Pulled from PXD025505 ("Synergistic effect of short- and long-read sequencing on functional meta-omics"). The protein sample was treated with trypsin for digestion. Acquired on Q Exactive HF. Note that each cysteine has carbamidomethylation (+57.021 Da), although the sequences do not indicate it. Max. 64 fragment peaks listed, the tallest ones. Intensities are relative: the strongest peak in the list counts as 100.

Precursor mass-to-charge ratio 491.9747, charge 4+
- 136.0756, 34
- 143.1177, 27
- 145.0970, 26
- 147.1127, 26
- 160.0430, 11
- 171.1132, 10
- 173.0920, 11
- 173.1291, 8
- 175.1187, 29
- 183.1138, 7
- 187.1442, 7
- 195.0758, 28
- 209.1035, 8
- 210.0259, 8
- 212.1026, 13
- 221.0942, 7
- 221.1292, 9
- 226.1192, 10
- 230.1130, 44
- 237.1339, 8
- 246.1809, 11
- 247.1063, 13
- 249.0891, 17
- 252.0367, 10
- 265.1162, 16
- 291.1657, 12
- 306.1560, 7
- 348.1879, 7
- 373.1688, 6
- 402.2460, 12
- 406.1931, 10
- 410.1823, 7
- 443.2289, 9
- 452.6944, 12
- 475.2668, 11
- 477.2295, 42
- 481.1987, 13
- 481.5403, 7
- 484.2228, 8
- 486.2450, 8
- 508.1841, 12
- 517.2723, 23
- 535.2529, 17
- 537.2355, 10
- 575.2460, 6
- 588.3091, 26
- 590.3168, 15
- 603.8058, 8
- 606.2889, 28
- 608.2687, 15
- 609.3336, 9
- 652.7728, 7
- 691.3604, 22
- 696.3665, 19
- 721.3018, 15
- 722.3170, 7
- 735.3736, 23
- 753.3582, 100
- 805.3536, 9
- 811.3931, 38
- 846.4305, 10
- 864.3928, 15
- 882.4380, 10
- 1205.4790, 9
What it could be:
1. AGINPAHVDSEEHMESNK - 0.99
Mods: none; Formula: C80H125N25O31S; Error: +0.1 ppm; Bonds covered: 10 of 17; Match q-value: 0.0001; Measured neutral mass: 1963.870 Da; Order taken from the database: A1-I3, P5-A6, D9-E12, S16-N17
What each peak is: y1+ = 147.11, y3+ = 348.19, y4+ = 477.23, y5+ = 608.27, y6++ = 373.17, y10+ = 1205.48, y11++ = 652.77, y12++ = 721.30, y12+++ = 481.20, y14++ = 805.35, y14+++ = 537.24, y15+++ = 575.25, y4-H2O++ = 230.11, internal PAH = 306.16